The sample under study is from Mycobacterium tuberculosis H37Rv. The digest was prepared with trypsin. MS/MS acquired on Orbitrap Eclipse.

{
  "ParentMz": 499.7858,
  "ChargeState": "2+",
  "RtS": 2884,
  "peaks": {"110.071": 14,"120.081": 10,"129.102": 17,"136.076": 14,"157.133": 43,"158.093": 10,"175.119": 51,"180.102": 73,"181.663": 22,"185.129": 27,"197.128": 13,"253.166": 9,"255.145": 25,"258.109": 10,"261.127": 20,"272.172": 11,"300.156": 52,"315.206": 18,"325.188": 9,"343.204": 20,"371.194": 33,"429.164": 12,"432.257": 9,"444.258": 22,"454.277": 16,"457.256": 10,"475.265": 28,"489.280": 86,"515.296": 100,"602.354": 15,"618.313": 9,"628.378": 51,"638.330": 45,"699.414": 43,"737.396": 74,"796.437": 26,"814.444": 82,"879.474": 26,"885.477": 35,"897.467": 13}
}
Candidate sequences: {"LADAIATAPR": "near certain, 99%"}
Theoretical neutral mass: 997.5556 Da
Precursor mass error: +1.4 ppm
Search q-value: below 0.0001
Protein match: Probable NAD(+) phosphorylase Rv3189 (Rv3189, O53335)
Fragment matches: 175.119 y1; 272.172 y2; 444.258 y4; 515.296 y5; 628.378 y6; 699.414 y7; 814.444 y8; 885.477 y9; 185.129 b2; 300.156 b3; 371.194 b4; 158.093 y1-NH3; 255.145 y2-NH3; 796.437 y8-H2O; 157.133 a2; 258.109 internal-ADA